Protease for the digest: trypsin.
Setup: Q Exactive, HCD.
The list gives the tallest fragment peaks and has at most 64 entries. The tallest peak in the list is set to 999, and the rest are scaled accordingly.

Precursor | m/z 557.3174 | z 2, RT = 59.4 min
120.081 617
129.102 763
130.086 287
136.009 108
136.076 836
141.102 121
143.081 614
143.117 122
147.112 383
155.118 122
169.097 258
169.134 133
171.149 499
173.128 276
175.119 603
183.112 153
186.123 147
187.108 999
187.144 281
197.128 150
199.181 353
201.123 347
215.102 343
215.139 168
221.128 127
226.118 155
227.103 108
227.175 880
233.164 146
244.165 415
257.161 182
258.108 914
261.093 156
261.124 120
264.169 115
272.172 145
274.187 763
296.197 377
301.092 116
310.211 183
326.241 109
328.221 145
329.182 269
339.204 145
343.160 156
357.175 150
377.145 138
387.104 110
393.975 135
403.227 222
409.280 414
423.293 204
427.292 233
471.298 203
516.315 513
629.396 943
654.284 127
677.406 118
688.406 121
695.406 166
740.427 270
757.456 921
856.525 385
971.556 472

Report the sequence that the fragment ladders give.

The neutral mass of the precursor (m/z 557.3174, 2+) is 1112.620 Da.

y series | from C-terminus | start H2O + H+ (19.018):
y1 175.119: +156.101 = R
y2 274.187: +99.068 = V
y3 403.227: +129.040 = E
y4 516.315: +113.088 = L/I
y5 629.396: +113.081 = L/I
y6 757.456: +128.060 = Q
y7 856.525: +99.069 = V
y8 971.556: +115.031 = D
How far from the last y ion to MH+? 142.07 = perhaps A + A

Stepping through the b ions from the N-terminus, beginning from a proton (1.007):
b2 143.081: +142.074 = perhaps A + A
b3 258.108: +115.027 = D
b4 357.175: +99.067 = V

Together the steps give (142.074 Da)DVQLLEVR, with each open stretch written as its mass. Each L may be isoleucine.

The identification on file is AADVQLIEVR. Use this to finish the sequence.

142.074: AA, 142.074 by calculation
Whole peptide: calculated 1112.619 Da, measured 1112.620.

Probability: 0.99
Ions assigned: 143.081 -> b2, 175.119 -> y1, 257.161 -> y2-17, 258.108 -> b3, 274.187 -> y2, 329.182 -> a4, 343.160 -> internal-DVQ, 357.175 -> b4, 403.227 -> y3, 516.315 -> y4, 629.396 -> y5, 740.427 -> y6-17, 757.456 -> y6, 856.525 -> y7, 971.556 -> y8